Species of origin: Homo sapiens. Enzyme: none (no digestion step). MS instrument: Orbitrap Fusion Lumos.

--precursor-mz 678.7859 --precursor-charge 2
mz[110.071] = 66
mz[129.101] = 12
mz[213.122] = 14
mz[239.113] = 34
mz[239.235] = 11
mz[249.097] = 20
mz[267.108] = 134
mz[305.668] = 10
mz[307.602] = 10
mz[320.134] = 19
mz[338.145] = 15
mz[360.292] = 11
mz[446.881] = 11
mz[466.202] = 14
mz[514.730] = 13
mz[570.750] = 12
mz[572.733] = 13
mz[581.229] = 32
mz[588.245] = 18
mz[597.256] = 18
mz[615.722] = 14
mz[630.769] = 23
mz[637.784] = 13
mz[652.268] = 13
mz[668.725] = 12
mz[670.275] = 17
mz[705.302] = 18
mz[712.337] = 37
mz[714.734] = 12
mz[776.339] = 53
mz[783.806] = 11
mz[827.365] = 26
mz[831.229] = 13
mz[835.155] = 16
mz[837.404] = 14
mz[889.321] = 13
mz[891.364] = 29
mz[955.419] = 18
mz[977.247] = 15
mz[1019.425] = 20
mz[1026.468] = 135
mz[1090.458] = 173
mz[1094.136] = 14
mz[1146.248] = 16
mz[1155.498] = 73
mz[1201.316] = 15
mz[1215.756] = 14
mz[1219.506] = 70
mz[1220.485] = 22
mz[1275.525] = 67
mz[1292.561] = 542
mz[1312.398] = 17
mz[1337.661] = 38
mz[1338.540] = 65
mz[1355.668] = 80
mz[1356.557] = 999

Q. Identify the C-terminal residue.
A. Y, that is, tyrosine.

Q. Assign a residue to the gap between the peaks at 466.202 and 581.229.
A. For a gap of 115.027, the match is aspartate (D), with residue mass 115.027.

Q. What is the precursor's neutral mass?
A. In daltons, 1355.557, from (m/z − 1.00728) × 2.

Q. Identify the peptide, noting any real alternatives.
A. {"HEAQDAGYRM[Oxidation]Y": "99%"}

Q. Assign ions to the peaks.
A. 110.071 (immonium H); 239.113 (a2); 249.097 (b2-H2O); 267.108 (b2); 320.134 (b3-H2O); 338.145 (b3); 466.202 (b4); 514.730 (b9++); 581.229 (b5); 588.245 (b10++); 652.268 (b6); 670.275 (precursor-NH3++); 705.302 (y5); 712.337 (y6-CH4SO); 776.339 (y6); 827.365 (y7-CH4SO); 891.364 (y7); 955.419 (y8-CH4SO); 1019.425 (y8); 1026.468 (y9-CH4SO); 1090.458 (y9); 1155.498 (y10-CH4SO); 1219.506 (y10); 1356.557 (precursor)

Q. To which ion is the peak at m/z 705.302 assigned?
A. m/z: 705.302 | Ion: y5 | Description: the last 5 residues (GYRMY), charge 1+

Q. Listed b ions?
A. b2, b3, b4, b5, b6, b9 and b10.

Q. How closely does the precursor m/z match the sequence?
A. The mass error is +0.6 ppm, as the calculated m/z is 678.7855.